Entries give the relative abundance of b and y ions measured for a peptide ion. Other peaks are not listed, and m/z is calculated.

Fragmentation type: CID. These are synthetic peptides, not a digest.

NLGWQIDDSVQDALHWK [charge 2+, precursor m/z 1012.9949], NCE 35
285.156=1 b3;
333.192=12 y2;
470.251=24 y3;
471.235=13 b4;
542.283=1 y9²⁺;
583.335=15 y4;
599.294=12 b5;
654.372=35 y5;
712.378=15 b6;
713.852=7 y12²⁺;
769.399=42 y6;
827.405=13 b7;
846.902=3 b15²⁺;
870.921=32 y14²⁺;
897.458=36 y7;
899.431=94 y15²⁺;
939.942=8 b16²⁺;
942.432=20 b8;
955.973=17 y16²⁺;
996.526=21 y8;
1029.464=3 b9;
1083.558=67 y9;
1128.532=6 b10;
1198.585=59 y10;
1256.591=5 b11;
1313.612=100 y11;
1371.618=15 b12;
1426.696=72 y12;
1442.655=5 b13;
1554.755=32 y13;
1555.739=26 b14;
1692.798=23 b15;
1740.834=3 y14;
1797.855=7 y15;
1878.877=2 b16

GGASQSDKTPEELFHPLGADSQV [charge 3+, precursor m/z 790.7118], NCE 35
246.145=1 y2;
333.177=2 y3;
401.178=1 b5;
448.204=2 y4;
529.741=3 b11²⁺;
576.262=5 y6;
594.262=5 b12²⁺;
603.237=3 b7;
650.804=11 b13²⁺;
656.830=1 y12²⁺;
689.346=2 y7;
724.339=22 b14²⁺;
731.332=4 b8;
769.878=10 y14²⁺;
792.868=3 b15²⁺;
832.380=9 b9;
841.394=1 b16²⁺;
884.449=1 y16²⁺;
897.936=51 b17²⁺;
923.458=6 y9;
926.447=16 b18²⁺;
941.963=1 y17²⁺;
961.966=61 b19²⁺;
985.479=3 y18²⁺;
1019.479=100 b20²⁺;
1049.508=2 y19²⁺;
1058.475=2 b11;
1062.995=48 b21²⁺;
1070.526=3 y10;
1127.025=55 b22²⁺;
1128.543=21 y21²⁺;
1187.517=2 b12

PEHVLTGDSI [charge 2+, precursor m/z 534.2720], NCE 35
219.134=29 y2;
227.103=2 b2;
334.161=3 y3;
339.184=2 b6²⁺;
364.162=14 b3;
367.695=2 b7²⁺;
391.182=13 y4;
421.224=2 y8²⁺;
425.209=26 b8²⁺;
463.230=48 b4;
468.725=88 b9²⁺;
492.230=90 y5;
576.314=100 b5;
605.314=41 y6;
677.362=94 b6;
704.383=8 y7;
734.383=10 b7;
841.441=2 y8;
849.410=48 b8;
936.442=31 b9

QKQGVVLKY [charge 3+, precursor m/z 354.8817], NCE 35
129.084=5 b2²⁺;
182.081=3 y1;
257.161=11 b2;
261.668=12 y4²⁺;
271.158=11 b5²⁺;
310.176=8 y2;
320.692=5 b6²⁺;
339.713=2 y6²⁺;
423.260=100 y3;
441.282=2 b8²⁺;
442.241=3 b4;
522.329=22 y4;
541.309=3 b5

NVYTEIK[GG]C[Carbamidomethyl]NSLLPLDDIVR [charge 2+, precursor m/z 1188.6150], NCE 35
387.271=3 y3;
502.298=9 y4;
607.272=2 b5;
617.325=3 y5;
618.788=1 b9²⁺;
720.356=3 b6;
730.409=1 y6;
827.462=100 y7;
828.941=34 y13²⁺;
885.483=2 y14²⁺;
940.546=27 y8;
962.494=3 b7;
1000.528=1 y16²⁺;
1053.630=6 y9;
1082.059=2 y17²⁺;
1122.525=3 b8;
1131.594=3 y18²⁺;
1140.662=8 y10;
1236.568=2 b9;
1254.705=7 y11;
1323.600=2 b10;
1414.736=15 y12;
1436.684=7 b11;
1549.768=25 b12;
1656.874=10 y13;
1759.905=1 b14;
1769.958=3 y14;
1874.932=2 b15;
1899.000=1 y15